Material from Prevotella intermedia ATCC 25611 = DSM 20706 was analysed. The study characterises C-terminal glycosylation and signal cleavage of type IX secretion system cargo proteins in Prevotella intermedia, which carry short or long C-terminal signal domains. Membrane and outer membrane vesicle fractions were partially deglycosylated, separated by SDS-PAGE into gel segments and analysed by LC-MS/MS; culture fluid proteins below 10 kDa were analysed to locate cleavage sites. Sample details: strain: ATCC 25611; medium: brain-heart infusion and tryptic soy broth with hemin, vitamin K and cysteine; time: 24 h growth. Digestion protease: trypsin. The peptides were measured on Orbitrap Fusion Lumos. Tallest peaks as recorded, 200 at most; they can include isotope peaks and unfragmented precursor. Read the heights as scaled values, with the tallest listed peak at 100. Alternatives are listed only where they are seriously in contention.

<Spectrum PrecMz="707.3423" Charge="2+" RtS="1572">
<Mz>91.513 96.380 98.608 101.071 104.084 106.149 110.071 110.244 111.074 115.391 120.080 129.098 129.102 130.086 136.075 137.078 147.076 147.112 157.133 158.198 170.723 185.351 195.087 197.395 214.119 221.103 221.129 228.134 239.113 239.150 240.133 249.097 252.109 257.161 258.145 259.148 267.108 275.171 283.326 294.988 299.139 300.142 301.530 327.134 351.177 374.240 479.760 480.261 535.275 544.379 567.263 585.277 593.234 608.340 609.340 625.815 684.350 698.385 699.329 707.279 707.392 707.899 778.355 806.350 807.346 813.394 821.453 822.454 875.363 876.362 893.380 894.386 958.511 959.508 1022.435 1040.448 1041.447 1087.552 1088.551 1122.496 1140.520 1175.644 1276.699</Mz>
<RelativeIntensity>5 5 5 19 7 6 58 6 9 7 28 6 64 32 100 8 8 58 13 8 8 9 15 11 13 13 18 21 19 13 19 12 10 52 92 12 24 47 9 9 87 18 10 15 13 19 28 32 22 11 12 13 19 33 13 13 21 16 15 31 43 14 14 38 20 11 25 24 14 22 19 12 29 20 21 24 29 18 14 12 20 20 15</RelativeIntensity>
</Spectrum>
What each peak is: no ion series assigned
Interpretation: no peptide assigned
Precursor neutral mass: 1412.670 Da